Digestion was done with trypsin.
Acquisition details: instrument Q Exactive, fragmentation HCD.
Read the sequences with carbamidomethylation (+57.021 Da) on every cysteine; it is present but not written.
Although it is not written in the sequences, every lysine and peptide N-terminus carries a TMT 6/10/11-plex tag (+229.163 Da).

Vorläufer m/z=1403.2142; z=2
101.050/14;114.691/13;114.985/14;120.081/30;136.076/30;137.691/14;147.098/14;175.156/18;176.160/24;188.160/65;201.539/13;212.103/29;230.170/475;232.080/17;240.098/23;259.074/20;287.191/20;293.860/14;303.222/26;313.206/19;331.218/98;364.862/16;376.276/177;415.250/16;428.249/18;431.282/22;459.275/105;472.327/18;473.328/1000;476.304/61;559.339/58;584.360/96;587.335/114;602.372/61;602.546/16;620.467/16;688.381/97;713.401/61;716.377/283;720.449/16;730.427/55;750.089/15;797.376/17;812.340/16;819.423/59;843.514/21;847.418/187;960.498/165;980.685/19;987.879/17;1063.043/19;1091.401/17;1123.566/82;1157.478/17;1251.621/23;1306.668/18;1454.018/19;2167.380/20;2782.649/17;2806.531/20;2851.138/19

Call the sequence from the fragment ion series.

Given a precursor m/z of 1403.2142 and a charge of 2+, the neutral mass equals 2804.414 Da.

From the C-terminus, the y series, with water plus one proton (19.018) as its origin:
y1 376.276: +357.258 = K(+229.16)
y2 473.328: +97.052 = P
y3 602.372: +129.044 = E
y4 730.427: +128.055 = Q
y5 843.514: +113.087 = L/I
End of the y ladder to MH+: 1961.91 = a gap of unknown composition

b ions in order from the N-terminus, measured from a proton (1.007):
b1 331.218: +330.211 = T with the terminal +229.16
b2 459.275: +128.057 = Q
b3 587.335: +128.060 = Q
b4 716.377: +129.042 = E
b5 847.418: +131.041 = M
b6 960.498: +113.080 = L/I
b7 1123.566: +163.068 = Y
b8 1251.621: +128.055 = Q

Across the two ladders, b 1251.621 to the complement of y 843.514: 711.29 = a gap of unknown composition

These steps get as far as TQQEMLYQ[711.29 Da]LQEPK, leaving the gaps open. L is written for L/I.

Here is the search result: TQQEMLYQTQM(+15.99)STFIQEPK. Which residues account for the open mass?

TQM(+15.99)STF weighs 711.290, for the gap of 711.29.
Its calculated mass is 2804.413 Da, and the precursor gives 2804.414.

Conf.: 0.99
Explained peaks: 473.328 (y2) | 230.170 (cleaved tag) | 716.377 (b4) | 847.418 (b5) | 376.276 (y1) | 960.498 (b6) | 587.335 (b3) | 459.275 (b2) | 331.218 (b1) | 688.381 (a4) | 584.360 (y3-H2O) | 1123.566 (b7) | 602.372 (y3) | 713.401 (y4-NH3) | 819.423 (a5) | 559.339 (a3) | 730.427 (y4) | 120.081 (Imm-F) | 136.076 (Imm-Y) | 303.222 (a1) | 1251.621 (b8) | 431.282 (a2) | 843.514 (y5)